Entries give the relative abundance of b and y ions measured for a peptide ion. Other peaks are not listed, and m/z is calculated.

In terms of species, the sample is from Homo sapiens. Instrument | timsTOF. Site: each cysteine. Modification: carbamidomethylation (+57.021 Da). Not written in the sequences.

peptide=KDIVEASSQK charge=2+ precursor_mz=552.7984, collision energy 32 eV
mass=244.129, height=100 b2;
mass=357.213, height=47 b3;
mass=362.203, height=9 y3;
mass=449.235, height=82 y4;
mass=520.273, height=80 y5;
mass=585.324, height=61 b5;
mass=649.315, height=62 y6;
mass=656.361, height=64 b6;
mass=743.393, height=12 b7;
mass=748.384, height=56 y7;
mass=830.425, height=75 b8;
mass=861.468, height=77 y8;
mass=976.495, height=21 y9

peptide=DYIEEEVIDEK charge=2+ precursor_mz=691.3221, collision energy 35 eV
mass=279.098, height=28 b2;
mass=391.182, height=88 y3;
mass=392.182, height=81 b3;
mass=504.266, height=74 y4;
mass=521.224, height=40 b4;
mass=603.335, height=74 y5;
mass=650.267, height=39 b5;
mass=732.377, height=34 y6;
mass=779.309, height=38 b6;
mass=861.420, height=100 y7;
mass=990.463, height=30 y8;
mass=991.462, height=55 b8;
mass=1103.547, height=24 y9

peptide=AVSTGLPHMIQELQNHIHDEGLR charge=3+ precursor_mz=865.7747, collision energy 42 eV
mass=345.224, height=26 y3;
mass=416.214, height=46 b5;
mass=474.267, height=30 y4;
mass=545.773, height=82 y9++;
mass=589.294, height=36 y5;
mass=626.351, height=100 b7;
mass=666.344, height=32 y11++;
mass=726.353, height=30 y6;
mass=763.410, height=23 b8;
mass=794.895, height=11 y13++;
mass=839.437, height=32 y7;
mass=851.437, height=52 y14++;
mass=935.486, height=53 b17++;
mass=976.496, height=16 y8;
mass=985.487, height=19 y16++;
mass=1004.015, height=22 b18++;
mass=1034.013, height=62 y17++;
mass=1061.529, height=29 b19++;
mass=1090.539, height=17 y9;
mass=1119.066, height=57 y19++;
mass=1377.719, height=34 b13;
mass=1588.783, height=9 y13

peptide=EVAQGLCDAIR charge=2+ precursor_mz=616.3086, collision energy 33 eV
mass=359.240, height=38 y3;
mass=428.214, height=63 b4;
mass=474.267, height=36 y4;
mass=634.298, height=100 y5;
mass=747.382, height=74 y6;
mass=804.403, height=61 y7;
mass=932.462, height=57 y8;
mass=1003.499, height=52 y9

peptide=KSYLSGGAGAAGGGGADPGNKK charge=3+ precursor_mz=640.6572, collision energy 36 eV
mass=446.272, height=50 y4;
mass=446.730, height=100 b10++;
mass=450.730, height=97 y10++;
mass=543.325, height=63 y5;
mass=658.352, height=66 y6;
mass=764.394, height=35 b8;
mass=786.410, height=41 y8;
mass=821.415, height=69 b9;
mass=843.432, height=53 y9;
mass=892.452, height=48 b10;
mass=900.453, height=69 y10;
mass=957.475, height=8 y11;
mass=963.489, height=22 b11;
mass=1191.575, height=52 b15

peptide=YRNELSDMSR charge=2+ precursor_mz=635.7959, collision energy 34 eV
mass=393.191, height=78 y3;
mass=563.257, height=66 b4;
mass=595.250, height=25 y5;
mass=676.341, height=64 b5;
mass=708.334, height=100 y6;
mass=763.373, height=100 b6;
mass=837.377, height=72 y7;
mass=878.400, height=78 b7;
mass=1009.441, height=47 b8

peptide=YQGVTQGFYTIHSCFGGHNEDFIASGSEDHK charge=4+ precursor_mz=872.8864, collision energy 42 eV
mass=284.172, height=22 y2;
mass=292.129, height=31 b2;
mass=349.151, height=48 b3;
mass=448.219, height=44 b4;
mass=672.295, height=65 y6;
mass=698.338, height=25 b12++;
mass=759.327, height=55 y7;
mass=830.364, height=73 y8;
mass=881.415, height=52 b8;
mass=943.448, height=65 y9;
mass=1047.435, height=41 y19++;
mass=1142.497, height=58 b20++;
mass=1223.030, height=100 y22++;
mass=1304.562, height=73 y23++;
mass=1409.122, height=35 b25++

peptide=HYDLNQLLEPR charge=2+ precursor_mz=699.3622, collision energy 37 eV
mass=272.172, height=77 y2;
mass=301.130, height=91 b2;
mass=401.214, height=97 y3;
mass=416.156, height=34 b3;
mass=514.298, height=82 y4;
mass=529.241, height=100 b4;
mass=627.382, height=59 y5;
mass=643.283, height=10 b5;
mass=755.441, height=22 y6;
mass=771.342, height=56 b6;
mass=869.484, height=66 y7;
mass=982.568, height=93 y8;
mass=997.510, height=41 b8;
mass=1097.595, height=55 y9;
mass=1126.553, height=46 b9;
mass=1260.658, height=43 y10

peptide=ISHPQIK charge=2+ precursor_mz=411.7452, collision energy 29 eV
mass=260.197, height=46 y2;
mass=338.182, height=82 b3;
mass=388.255, height=44 y3;
mass=435.235, height=81 b4;
mass=485.308, height=35 y4;
mass=563.294, height=100 b5;
mass=676.378, height=56 b6

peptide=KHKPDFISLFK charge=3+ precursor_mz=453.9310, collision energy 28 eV
mass=266.161, height=47 b2;
mass=294.181, height=58 y2;
mass=377.206, height=88 b6++;
mass=394.256, height=84 b3;
mass=407.265, height=61 y3;
mass=477.264, height=59 b8++;
mass=494.297, height=100 y4;
mass=533.806, height=92 b9++;
mass=606.336, height=57 b5;
mass=607.381, height=37 y5;
mass=753.404, height=76 b6;
mass=754.450, height=23 y6;
mass=866.488, height=16 b7;
mass=953.520, height=8 b8;
mass=966.529, height=8 y8;
mass=1094.625, height=22 y9